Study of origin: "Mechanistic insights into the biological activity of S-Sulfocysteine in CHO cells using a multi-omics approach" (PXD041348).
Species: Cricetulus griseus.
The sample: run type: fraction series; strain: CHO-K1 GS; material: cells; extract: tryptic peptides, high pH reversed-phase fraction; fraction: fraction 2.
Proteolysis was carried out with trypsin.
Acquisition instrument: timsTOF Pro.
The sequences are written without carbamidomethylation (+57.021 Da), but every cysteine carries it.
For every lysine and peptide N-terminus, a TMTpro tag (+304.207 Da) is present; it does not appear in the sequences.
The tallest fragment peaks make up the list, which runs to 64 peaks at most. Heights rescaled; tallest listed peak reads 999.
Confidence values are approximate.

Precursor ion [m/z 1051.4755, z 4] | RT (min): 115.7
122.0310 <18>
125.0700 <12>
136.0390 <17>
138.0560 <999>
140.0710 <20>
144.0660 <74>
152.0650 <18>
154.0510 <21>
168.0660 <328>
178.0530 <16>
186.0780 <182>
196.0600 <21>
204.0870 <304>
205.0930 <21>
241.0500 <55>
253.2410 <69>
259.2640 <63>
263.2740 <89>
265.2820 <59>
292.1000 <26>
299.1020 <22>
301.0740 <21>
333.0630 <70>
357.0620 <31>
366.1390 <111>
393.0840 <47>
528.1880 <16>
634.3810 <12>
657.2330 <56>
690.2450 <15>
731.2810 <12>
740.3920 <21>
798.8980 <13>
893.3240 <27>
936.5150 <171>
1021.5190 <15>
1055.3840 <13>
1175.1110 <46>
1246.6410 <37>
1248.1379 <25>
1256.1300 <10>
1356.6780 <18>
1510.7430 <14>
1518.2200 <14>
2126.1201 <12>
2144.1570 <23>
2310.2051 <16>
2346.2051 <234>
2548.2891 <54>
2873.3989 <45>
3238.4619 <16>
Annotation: 740.39 (y3 +CEK), 936.52 (y5 +PV), 634.38 (b3 +ESI), 1021.52 (b6 +WNS), 138.06 (oxonium HexNAc fragment), 144.07 (oxonium HexNAc fragment), 168.07 (oxonium HexNAc-2H2O), 186.08 (oxonium HexNAc-H2O), 204.09 (oxonium HexNAc), 292.10 (oxonium NeuAc), 366.14 (oxonium HexHexNAc), 528.19 (oxonium Hex2HexNAc), 657.23 (oxonium HexHexNAcNeuAc), 1246.64 (Y1+Fuc^2+), 1518.22 (Y5^2+), 2346.21 (Y1), 2873.40 (Y4)
Leading candidate: ESIWNSSVPVCEK carrying about 2060 Da of N-glycan of unsettled composition (90%)
Measured neutral mass: 4201.873 Da